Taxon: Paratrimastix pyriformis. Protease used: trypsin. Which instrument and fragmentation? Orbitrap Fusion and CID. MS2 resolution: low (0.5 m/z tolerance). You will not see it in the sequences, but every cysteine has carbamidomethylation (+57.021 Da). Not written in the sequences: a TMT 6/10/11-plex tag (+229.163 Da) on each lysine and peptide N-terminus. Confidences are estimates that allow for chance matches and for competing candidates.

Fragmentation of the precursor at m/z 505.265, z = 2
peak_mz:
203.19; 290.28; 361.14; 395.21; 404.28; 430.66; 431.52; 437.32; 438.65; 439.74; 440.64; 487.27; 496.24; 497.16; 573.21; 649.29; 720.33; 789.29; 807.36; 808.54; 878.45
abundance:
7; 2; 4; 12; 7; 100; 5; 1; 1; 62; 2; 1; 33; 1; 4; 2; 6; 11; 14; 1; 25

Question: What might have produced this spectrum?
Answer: MPDFSAL [confident, 99%]

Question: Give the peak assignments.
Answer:
ion	m/z
parent-H2O++	496.24
b6	878.45
b5	807.36
b5-H2O	789.29
y2	203.19
b4	720.33
b3	573.21
b1	361.14
y3	290.28
y6	649.29
b5 isotope	808.54